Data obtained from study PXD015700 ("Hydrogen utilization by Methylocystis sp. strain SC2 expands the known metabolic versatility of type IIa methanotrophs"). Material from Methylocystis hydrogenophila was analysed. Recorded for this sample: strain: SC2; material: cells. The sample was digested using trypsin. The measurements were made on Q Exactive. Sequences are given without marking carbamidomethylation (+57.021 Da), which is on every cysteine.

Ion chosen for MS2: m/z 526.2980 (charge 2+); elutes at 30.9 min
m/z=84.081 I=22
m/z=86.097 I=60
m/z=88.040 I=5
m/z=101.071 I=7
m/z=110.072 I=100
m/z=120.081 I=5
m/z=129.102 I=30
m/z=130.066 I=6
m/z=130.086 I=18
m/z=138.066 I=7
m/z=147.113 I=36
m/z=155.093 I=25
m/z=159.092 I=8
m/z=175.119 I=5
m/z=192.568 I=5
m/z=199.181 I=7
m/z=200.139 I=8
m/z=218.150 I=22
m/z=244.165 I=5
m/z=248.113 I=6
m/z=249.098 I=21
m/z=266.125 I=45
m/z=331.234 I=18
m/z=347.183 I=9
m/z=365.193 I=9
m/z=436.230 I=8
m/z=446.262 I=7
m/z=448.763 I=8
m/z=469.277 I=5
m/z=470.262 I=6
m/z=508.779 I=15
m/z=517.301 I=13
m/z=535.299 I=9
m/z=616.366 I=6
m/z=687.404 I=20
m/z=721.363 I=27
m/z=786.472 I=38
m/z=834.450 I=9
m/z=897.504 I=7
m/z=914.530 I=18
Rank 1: HQVAVADLAK
How sure: 99%
Modified residues: none; Molecular formula: C46H78N14O14; Calculated mass: 1050.5822 Da; Error: -0.7 ppm; Backbone bonds with an ion: 9 of 9; From protein: DNA repair protein RecN (recN, A0A3G8M4S2); Protein positions: 314-323; Order taken from the database: none
Fragment ions:
  110.072 imm. H
  86.097 imm. L/I
  266.125 b2
  786.472 y8
  147.113 y1
  129.102 y1-18
  721.363 b7
  218.150 y2
  84.081 imm. K-17
  249.098 b2-17
  687.404 y7
  331.234 y3
  130.086 y1-17
  914.530 y9
  517.301 y5
  535.299 b5
  347.183 b3-18
  365.193 b3
  834.450 b8
  436.230 b4
  448.763 y9-18(2+)
  200.139 y2-18
  446.262 y4
  101.071 imm. Q
  897.504 y9-17
  616.366 y6
  248.113 b2-18
  88.040 imm. D